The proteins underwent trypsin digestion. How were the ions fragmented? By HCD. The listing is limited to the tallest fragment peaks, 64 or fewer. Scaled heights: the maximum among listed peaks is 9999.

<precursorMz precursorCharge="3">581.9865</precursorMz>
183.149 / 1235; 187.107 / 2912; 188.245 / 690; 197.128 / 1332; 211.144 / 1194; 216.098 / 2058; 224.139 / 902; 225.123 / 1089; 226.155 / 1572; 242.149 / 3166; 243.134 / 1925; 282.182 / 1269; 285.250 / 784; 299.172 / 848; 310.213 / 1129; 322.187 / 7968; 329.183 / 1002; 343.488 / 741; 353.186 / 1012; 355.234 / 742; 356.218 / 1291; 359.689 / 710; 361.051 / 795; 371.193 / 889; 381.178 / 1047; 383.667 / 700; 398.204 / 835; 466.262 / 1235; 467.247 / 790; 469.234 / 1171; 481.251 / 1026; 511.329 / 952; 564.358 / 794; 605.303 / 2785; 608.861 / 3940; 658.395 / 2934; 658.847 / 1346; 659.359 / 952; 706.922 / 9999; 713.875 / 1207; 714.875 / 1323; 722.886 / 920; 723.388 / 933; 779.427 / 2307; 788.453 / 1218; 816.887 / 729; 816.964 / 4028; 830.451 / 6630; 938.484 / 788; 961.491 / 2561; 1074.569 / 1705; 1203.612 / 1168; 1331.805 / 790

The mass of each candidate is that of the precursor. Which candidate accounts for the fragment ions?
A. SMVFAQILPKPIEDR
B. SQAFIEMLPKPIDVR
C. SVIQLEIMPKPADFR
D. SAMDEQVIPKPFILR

C, which is SVIQLEIMPKPADFR. Matched b and y ions: 0 for A, 1 for B, 11 for C and 0 for D.

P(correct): 99%
Fragment matches:
  187.107 b2
  282.182 b3-H2O
  322.187 y2
  355.234 IQL internal
  356.218 LEI internal
  371.193 QLE internal
  481.251 y8 2+
  605.303 y5
  658.847 y11 2+
  713.875 y12-H2O 2+
  722.886 y12 2+
  723.388 y12 2+ isotope
  779.427 y13 2+
  830.451 y7
  961.491 y8
  1074.569 y9
  1203.612 y10